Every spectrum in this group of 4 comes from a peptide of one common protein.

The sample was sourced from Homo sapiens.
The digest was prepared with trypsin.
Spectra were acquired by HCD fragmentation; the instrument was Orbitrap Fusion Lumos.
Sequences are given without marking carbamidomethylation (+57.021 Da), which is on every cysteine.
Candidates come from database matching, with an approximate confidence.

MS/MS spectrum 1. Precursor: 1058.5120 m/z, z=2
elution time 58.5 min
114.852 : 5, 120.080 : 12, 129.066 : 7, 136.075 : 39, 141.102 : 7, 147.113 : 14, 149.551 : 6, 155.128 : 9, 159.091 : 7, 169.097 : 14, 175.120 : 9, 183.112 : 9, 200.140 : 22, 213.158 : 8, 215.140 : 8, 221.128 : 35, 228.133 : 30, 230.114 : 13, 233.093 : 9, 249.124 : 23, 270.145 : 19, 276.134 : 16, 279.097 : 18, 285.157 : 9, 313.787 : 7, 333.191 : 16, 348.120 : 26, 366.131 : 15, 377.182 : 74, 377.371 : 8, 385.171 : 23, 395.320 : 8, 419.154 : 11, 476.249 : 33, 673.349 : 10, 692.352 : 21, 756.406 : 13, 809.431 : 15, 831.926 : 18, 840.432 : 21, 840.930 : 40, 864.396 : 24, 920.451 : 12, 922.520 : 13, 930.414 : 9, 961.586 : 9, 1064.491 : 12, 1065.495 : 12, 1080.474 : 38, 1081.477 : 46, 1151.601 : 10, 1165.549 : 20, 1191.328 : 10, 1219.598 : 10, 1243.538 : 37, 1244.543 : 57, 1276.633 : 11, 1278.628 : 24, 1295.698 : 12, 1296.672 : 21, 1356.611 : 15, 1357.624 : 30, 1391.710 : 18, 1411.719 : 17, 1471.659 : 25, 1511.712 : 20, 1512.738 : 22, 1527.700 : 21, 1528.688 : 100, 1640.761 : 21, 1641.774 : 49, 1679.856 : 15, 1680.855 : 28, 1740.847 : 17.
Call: TFQVLGNLYSEGDCTYLK[+8.0142]
How sure: very high
Peak labels: 120.080: imm. F, 136.075: imm. Y, 155.128: y1, 221.128: a2, 249.124: b2, 285.157: int LGN, 377.182: b3, 476.249: b4, 692.352: y5, 864.396: y7, 1080.474: y9, 1081.477: y9 isotope, 1243.538: y10, 1356.611: y11, 1527.700: y13, 1640.761: y14

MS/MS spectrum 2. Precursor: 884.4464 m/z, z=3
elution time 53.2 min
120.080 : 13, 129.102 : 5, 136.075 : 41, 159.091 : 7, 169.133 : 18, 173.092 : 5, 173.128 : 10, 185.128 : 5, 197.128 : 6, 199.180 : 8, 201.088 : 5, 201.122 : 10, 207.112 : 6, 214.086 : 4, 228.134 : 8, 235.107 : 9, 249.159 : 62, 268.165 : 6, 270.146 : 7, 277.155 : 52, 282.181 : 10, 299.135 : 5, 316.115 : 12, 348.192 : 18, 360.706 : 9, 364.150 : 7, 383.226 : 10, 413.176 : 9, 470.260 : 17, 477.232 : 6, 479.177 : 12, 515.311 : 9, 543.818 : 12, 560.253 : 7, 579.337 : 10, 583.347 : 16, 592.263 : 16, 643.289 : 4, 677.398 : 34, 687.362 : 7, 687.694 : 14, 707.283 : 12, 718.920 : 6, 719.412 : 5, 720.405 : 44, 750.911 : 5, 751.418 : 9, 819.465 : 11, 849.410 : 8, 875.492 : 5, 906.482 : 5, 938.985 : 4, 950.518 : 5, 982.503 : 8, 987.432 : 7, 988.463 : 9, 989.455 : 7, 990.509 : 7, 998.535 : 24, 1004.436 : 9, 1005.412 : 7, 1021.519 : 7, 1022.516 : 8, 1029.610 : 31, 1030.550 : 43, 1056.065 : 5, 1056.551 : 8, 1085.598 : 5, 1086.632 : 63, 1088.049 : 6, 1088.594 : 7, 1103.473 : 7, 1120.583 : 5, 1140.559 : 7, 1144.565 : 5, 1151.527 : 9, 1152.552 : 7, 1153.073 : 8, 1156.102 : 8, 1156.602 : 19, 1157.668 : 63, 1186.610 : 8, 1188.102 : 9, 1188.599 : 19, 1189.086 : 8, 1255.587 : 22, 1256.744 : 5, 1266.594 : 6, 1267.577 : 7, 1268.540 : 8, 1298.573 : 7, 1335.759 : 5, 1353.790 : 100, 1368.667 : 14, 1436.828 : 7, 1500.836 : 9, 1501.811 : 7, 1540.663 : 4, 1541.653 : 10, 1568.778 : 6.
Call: IYAEDPSNNFM[+15.9949]PVAGPLVHLSTPR[+10.0083]
How sure: very high
Peak labels: 120.080: imm. F, 136.075: imm. Y, 169.133: int PV-CO, 173.092: int AE-CO, 173.128: int LS-CO, 185.128: y1, 197.128: int PV, 201.088: int AE, 201.122: int LS, 207.112: int YA-CO, 228.134: int VAG, 235.107: int YA, 249.159: a2, 268.165: int PVA, 277.155: b2, 282.181: y2, 299.135: int PSN, 316.115: int AED, 348.192: b3, 360.706: y6++, 364.150: int YAE, 383.226: y3, 413.176: int PSNN, 470.260: y4, 477.232: b4, 479.177: int YAED, 515.311: y9++, 543.818: y10++, 579.337: y11++, 583.347: y5, 592.263: b5, 677.398: y13++, 707.283: int PSNNFM[+15.9949], 718.920: y14-CH4SO++, 720.405: y6, 750.911: y14++, 751.418: y14++ isotope, 819.465: y7, 998.535: y19-CH4SO++, 1004.436: b9, 1021.519: y19-H2O++, 1029.610: y9, 1030.550: y19++, 1086.632: y10, 1088.049: y20++, 1157.668: y11, 1188.102: y22++, 1188.599: y22++ isotope, 1256.744: y12, 1353.790: y13, 1436.828: y14-CH4SO, 1500.836: y14

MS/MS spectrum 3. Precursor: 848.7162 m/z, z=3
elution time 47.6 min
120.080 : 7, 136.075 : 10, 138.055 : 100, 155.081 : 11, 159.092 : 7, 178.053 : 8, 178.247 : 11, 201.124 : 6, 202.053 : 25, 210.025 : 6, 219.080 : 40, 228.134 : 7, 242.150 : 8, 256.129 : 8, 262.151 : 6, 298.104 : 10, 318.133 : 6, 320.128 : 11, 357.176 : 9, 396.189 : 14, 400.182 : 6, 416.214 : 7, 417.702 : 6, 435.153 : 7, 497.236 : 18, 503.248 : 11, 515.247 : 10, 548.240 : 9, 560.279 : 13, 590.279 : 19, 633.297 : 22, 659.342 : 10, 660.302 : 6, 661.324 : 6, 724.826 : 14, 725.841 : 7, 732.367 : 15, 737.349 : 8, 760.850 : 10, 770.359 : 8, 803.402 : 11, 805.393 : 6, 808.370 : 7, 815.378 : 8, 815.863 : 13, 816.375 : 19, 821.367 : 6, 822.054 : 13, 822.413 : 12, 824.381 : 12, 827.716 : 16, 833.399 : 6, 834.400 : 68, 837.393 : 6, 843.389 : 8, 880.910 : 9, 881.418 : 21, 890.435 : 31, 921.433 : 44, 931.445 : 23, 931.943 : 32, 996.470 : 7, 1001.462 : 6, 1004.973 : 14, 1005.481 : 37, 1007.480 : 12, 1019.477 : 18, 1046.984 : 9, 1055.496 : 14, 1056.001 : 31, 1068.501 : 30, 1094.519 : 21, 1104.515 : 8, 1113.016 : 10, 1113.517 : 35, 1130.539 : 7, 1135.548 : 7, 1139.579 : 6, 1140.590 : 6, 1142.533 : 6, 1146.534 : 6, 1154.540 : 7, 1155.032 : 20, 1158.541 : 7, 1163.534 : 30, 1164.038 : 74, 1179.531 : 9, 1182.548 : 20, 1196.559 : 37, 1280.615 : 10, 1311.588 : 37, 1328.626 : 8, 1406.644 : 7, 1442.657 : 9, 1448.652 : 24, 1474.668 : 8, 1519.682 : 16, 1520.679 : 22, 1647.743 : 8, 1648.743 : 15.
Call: AM[+15.9949]TDTFTLQAHDQFSPFSSSSGR[+10.0083]
How sure: very high
Peak labels: 120.080: imm. F, 155.081: b2-CH4SO, 219.080: b2, 242.150: y2, 256.129: b3-CH4SO, 320.128: b3, 416.214: y4, 417.702: y8++, 435.153: b4, 503.248: y5, 590.279: y6, 724.826: y13++, 737.349: y7, 815.378: y15-H2O++, 815.863: y15-NH3++, 824.381: y15++, 834.400: y8, 880.910: y16++, 921.433: y9, 931.445: y17++, 931.943: y17++ isotope, 996.470: y18-NH3++, 1004.973: y18++, 1046.984: y19-NH3++, 1055.496: y19++, 1056.001: y19++ isotope, 1068.501: y10, 1104.515: y20-NH3++, 1113.016: y20++, 1154.540: y21-H2O++, 1155.032: y21-NH3++, 1163.534: y21++, 1164.038: y21++ isotope, 1179.531: y11-NH3, 1196.559: y11, 1311.588: y12, 1448.652: y13, 1519.682: y14, 1520.679: y14 isotope, 1647.743: y15, 1648.743: y15 isotope

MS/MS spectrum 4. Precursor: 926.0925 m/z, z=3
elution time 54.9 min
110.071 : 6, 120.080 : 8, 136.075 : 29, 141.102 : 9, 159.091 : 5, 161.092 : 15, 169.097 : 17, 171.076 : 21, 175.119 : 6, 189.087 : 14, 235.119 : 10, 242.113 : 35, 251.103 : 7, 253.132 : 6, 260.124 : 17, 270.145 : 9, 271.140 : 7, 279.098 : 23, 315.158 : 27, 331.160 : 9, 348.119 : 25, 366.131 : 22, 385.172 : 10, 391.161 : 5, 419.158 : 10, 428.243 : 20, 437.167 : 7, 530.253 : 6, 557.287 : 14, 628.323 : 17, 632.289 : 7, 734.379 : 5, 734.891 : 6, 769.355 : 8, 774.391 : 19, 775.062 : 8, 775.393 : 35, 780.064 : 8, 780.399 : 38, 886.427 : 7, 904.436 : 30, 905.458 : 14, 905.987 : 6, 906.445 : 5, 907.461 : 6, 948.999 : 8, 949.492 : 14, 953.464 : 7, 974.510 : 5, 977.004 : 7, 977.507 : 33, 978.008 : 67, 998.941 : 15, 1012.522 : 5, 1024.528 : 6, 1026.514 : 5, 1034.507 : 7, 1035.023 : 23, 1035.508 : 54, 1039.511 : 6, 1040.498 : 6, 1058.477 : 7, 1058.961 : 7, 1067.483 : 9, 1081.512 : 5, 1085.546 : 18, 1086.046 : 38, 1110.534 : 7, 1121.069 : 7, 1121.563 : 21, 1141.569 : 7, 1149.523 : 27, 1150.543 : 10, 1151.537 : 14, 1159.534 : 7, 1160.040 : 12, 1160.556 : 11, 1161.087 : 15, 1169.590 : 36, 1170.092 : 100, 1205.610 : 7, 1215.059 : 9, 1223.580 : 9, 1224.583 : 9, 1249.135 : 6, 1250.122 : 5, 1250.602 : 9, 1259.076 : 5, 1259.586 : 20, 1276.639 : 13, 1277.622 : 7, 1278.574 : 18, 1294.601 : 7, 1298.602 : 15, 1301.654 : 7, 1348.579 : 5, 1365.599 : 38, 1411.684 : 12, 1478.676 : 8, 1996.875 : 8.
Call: TSAAQAIHPGCGFLSENMEFAELCK[+8.0142]
How sure: very high
Peak labels: 110.071: imm. H, 120.080: imm. F, 161.092: a2, 171.076: b2-H2O, 189.087: b2, 242.113: b3-H2O, 260.124: b3, 270.145: y4-H2O++, 271.140: int AAQ, 315.158: y2, 331.160: b4, 428.243: y3, 530.253: b6, 557.287: y4, 628.323: y5, 632.289: int PGCGFL, 775.393: y6, 780.399: b8, 886.427: y7-H2O, 904.436: y7, 998.941: y17++, 1058.477: y18-H2O++, 1058.961: y18-NH3++, 1067.483: y18++, 1149.523: y9, 1150.543: y20-H2O++, 1151.537: b12, 1159.534: y20++, 1160.040: y20++ isotope, 1215.059: y21-NH3++, 1223.580: y21++, 1259.076: y22++, 1278.574: y10, 1294.601: y23++, 1298.602: b13, 1348.579: y11-NH3, 1365.599: y11, 1411.684: b14, 1478.676: y12, 1996.875: y17

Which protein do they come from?
Methylcrotonoyl-CoA carboxylase subunit alpha, mitochondrial (MCCC1, Q96RQ3).

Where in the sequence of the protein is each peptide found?
TSAAQAIHPGCGFLSENMEFAELCK (119-143), IYAEDPSNNFMPVAGPLVHLSTPR (386-409), AMTDTFTLQAHDQFSPFSSSSGR (521-543), TFQVLGNLYSEGDCTYLK (582-599).

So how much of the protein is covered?
90 of its 725 residues (12%).